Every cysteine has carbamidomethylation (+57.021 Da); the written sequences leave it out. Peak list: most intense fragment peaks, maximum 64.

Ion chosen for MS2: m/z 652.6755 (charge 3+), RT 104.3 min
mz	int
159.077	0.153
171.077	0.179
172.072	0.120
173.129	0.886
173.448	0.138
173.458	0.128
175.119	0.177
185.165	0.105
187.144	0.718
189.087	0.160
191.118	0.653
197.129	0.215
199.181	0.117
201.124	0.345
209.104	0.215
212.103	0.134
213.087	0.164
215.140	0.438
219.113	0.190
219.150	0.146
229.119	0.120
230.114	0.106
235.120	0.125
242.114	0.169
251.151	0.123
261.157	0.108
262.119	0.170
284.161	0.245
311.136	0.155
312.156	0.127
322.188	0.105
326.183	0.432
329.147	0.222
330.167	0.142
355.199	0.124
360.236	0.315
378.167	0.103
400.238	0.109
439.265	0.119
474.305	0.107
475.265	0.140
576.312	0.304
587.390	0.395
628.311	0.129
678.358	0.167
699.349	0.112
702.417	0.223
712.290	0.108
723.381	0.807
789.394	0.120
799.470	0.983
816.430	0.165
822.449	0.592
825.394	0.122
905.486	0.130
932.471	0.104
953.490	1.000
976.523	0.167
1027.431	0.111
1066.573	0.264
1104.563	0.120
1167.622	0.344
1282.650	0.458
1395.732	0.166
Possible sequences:
  ITSASTLDTIMVFTDRGK 0.99
Elemental formula: C84H142N22O29S; Calculated monoisotopic mass: 1955.0034 Da; Mass error: +0.7 ppm; Bonds covered: 11 of 17; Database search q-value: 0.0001; Source protein: DNA gyrase subunit A (gyrA, D5RE79); Position in protein: 542-559; Organism: Fusobacterium nucleatum
What each peak is: 187.14 -> a2 | 197.13 -> b2-H2O | 215.14 -> b2 | 284.16 -> b3-H2O | 312.16 -> int TLD-H2O | 330.17 -> int TLD | 355.20 -> b4-H2O | 360.24 -> y3 | 475.27 -> y4 | 576.31 -> y5 | 723.38 -> y6 | 789.39 -> b8 | 822.45 -> y7 | 953.49 -> y8 | 1066.57 -> y9 | 1167.62 -> y10 | 1282.65 -> y11 | 1395.73 -> y12
Likely co-fragmented peptide: SLDPHMYNSIPDLLVSR/3 at m/z 653.00, with 175.12 -> y1 | 201.12 -> b2 | 474.31 -> y4 | 587.39 -> y5 | 702.42 -> y6 | 799.47 -> y7

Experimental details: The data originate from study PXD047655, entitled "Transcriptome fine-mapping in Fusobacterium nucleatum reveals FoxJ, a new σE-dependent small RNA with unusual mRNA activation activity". The biological source of the sample is Fusobacterium nucleatum subsp. nucleatum ATCC 23726. The proteins had been digested by trypsin. MS/MS on Orbitrap Fusion, fragmentation by HCD.